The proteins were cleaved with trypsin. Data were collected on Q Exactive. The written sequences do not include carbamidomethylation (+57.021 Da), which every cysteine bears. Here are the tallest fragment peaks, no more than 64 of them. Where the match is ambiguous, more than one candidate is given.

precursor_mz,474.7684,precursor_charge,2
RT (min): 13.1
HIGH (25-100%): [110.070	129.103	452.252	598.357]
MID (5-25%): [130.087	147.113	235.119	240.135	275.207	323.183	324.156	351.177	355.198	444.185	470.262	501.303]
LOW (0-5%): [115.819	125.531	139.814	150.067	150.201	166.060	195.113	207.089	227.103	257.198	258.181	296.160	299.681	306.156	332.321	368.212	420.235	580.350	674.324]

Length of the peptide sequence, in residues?
Residue count: 9.

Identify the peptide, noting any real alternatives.
GGVHPPEKK
ID confidence: 99%

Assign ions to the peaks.
110.07 is imm H; 598.36 is y5; 129.10 is y1-H2O; 452.25 is int. PPEK; 323.18 is a4; 130.09 is y1-NH3; 501.30 is y4; 351.18 is b4; 147.11 is y1; 324.16 is int. PPE; 275.21 is y2; 355.20 is int. PEK; 235.12 is int. HP; 674.32 is b7; 227.10 is int. PE; 368.21 is y6^2; 195.11 is int. PP; 580.35 is y5-H2O; 299.68 is y5^2; 258.18 is y2-NH3; 257.20 is y2-H2O

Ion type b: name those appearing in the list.
b4 and b7.